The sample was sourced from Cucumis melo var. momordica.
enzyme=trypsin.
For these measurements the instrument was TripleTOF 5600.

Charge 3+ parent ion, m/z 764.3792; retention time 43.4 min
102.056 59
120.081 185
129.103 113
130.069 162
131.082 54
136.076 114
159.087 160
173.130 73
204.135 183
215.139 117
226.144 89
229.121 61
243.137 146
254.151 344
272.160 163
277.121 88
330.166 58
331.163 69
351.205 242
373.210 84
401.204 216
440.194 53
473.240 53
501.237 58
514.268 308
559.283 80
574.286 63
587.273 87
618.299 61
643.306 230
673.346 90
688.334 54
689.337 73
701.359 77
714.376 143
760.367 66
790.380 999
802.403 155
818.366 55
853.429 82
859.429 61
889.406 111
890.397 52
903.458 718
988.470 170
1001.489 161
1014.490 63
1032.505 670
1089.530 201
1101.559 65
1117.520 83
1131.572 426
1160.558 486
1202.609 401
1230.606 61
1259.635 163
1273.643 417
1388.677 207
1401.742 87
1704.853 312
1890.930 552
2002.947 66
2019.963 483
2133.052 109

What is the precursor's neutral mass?
Using (m/z − 1.00728) × 3, the mass is 2290.116 Da.

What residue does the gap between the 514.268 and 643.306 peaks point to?
The separation is 129.038, consistent with glutamate (E) at residue mass 129.043.

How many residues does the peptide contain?
20 residues.

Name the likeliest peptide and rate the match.
  ASIEWTSDKAAVELFEYFGK (99%)

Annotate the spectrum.
E immonium 102.06
F immonium 120.08
y1-H2O 129.10
a2 131.08
Y immonium 136.08
y2 204.14
internal VE 229.12
b3-H2O 254.15
b3 272.16
internal FE 277.12
internal SIE 330.17
internal SDK 331.16
y3 351.21
a4 373.21
b4 401.20
b9-NH3^2+ 501.24
y4 514.27
y5 643.31
b6 688.33
y6 790.38
y14^2+ 802.40
b8 890.40
y7 903.46
y17-H2O^2+ 1001.49
y8-H2O 1014.49
y8 1032.51
b10 1089.53
y19-H2O^2+ 1101.56
y9 1131.57
b11 1160.56
y10 1202.61
b12 1259.64
y11 1273.64
b13 1388.68
y12 1401.74
y15 1704.85
y16 1890.93
y17-NH3 2002.95
y17 2019.96
y18 2133.05

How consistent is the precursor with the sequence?
The expected m/z is 764.3792, making the error 0.0 ppm.

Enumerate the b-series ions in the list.
b3, b4, b6, b8, b10, b11, b12 and b13.